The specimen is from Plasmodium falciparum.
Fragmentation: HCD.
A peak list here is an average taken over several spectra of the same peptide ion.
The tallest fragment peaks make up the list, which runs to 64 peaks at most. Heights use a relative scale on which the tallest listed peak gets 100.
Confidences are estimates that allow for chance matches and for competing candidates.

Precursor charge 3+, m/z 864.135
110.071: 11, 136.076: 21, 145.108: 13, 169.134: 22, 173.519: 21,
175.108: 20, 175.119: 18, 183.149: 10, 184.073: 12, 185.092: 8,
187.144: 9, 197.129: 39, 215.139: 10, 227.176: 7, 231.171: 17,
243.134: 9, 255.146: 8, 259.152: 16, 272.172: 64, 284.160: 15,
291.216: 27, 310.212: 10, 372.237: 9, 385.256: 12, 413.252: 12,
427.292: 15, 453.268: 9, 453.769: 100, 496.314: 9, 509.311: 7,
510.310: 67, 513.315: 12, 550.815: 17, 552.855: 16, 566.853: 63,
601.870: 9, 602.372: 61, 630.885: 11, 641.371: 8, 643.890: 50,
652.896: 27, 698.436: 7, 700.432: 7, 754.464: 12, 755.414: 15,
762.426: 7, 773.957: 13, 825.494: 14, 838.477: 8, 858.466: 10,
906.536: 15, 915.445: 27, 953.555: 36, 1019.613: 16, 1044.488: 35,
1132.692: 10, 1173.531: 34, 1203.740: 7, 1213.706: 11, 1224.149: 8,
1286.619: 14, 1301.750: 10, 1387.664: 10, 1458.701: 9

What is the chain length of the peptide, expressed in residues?
It contains 19 residues.

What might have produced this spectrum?
(+144.10)-NIFK(+144.10)DLLATLEEC(+57.02)NQQIPR (0.99)

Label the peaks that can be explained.
453.769: b5(2+)
510.310: b6(2+)
272.172: y2
566.853: b7(2+)
602.372: b8(2+)
643.890: b9-18(2+)
197.129: internal TL-18
1044.488: y8
1173.531: y9
915.445: y7
652.896: b9(2+)
175.119: y1
259.152: b1
1019.613: b6
906.536: b5
755.414: y6
1286.619: y10
145.108: cleaved tag
773.957: b11(2+)
385.256: y3
513.315: y4
1387.664: y11
1132.692: b7
215.139: internal TL
858.466: p-17(3+)
1458.701: y12
187.144: internal TL-28
372.237: b2
243.134: internal LE
838.477: b12(2+)
255.146: y2-17
641.371: y5
227.176: internal LL
700.432: b10-18(2+)
1203.740: b8

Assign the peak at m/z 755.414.
The ion observed at m/z 755.414 is y6. It represents the last 6 residues (NQQIPR), charge 1+.

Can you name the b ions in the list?
b1, b2, b5, b6, b7, b8, b9, b11 and b12.